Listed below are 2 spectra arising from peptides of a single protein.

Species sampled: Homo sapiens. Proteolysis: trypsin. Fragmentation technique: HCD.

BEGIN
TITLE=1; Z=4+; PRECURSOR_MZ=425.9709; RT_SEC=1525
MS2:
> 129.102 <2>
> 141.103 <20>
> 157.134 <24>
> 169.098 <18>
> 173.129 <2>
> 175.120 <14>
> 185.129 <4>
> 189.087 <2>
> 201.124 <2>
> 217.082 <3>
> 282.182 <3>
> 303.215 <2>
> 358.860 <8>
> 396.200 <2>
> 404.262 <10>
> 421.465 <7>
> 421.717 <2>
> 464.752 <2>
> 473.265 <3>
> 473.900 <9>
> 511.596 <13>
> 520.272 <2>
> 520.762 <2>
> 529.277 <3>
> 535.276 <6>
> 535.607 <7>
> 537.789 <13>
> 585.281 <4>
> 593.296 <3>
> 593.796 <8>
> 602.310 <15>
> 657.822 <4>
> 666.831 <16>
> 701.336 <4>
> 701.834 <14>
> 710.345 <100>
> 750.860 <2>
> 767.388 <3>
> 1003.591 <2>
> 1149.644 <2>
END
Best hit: PALSEEERQEQTKR
Posterior probability: 0.99
Identified fragments: 141.103 [a2], 157.134 [int(AL-CO)], 169.098 [b2], 173.129 [int(LS-CO)], 175.120 [y1], 185.129 [int(AL)], 189.087 [int(SE-CO)], 201.124 [int(LS)], 217.082 [int(SE)], 282.182 [b3], 303.215 [y2], 358.860 [y8+++], 404.262 [y3], 421.465 [parent-H2O++++], 421.717 [parent-NH3++++], 464.752 [y7-NH3++], 473.265 [y7++], 473.900 [y11+++], 511.596 [y12+++], 529.277 [y8-NH3++], 535.276 [y13+++], 535.607 [y13+++ isotope], 537.789 [y8++], 585.281 [b10++], 593.796 [y9-NH3++], 602.310 [y9++], 657.822 [y10-H2O++], 666.831 [y10++], 701.336 [y11-H2O++], 701.834 [y11-NH3++], 710.345 [y11++]

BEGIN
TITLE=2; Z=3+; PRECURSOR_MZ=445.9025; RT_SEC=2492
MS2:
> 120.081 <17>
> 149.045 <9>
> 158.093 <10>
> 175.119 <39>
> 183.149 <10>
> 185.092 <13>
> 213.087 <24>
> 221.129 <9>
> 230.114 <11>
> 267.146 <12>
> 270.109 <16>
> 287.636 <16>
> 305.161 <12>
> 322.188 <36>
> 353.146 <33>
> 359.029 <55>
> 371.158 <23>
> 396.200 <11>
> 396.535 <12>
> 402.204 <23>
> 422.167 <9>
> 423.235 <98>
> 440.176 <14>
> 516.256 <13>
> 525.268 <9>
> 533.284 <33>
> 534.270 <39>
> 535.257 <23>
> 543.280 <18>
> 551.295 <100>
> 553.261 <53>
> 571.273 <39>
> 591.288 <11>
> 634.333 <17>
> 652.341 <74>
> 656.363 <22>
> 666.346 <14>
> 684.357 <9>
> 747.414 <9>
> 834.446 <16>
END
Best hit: LPDGTSLTQTFR
Posterior probability: 0.99
Identified fragments: 120.081 [F immonium], 158.093 [y1-NH3], 175.119 [y1], 183.149 [a2], 185.092 [int(PD-CO)], 213.087 [int(PD)], 230.114 [int(TQ)], 267.146 [y4-H2O++], 270.109 [int(PDG)], 305.161 [y2-NH3], 322.188 [y2], 371.158 [int(PDGT)], 423.235 [y3], 533.284 [y4-H2O], 534.270 [y4-NH3], 543.280 [a6], 551.295 [y4], 553.261 [b6-H2O], 571.273 [b6], 634.333 [y5-H2O], 652.341 [y5], 656.363 [a7], 666.346 [b7-H2O], 684.357 [b7], 747.414 [y6-H2O], 834.446 [y7-H2O]

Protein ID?
UBX domain-containing protein 1 (UBXN1, Q04323).

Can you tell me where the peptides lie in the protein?
PALSEEERQEQTKR (84-97), LPDGTSLTQTFR (220-231).

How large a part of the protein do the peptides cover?
26 of 297 residues; coverage 9%.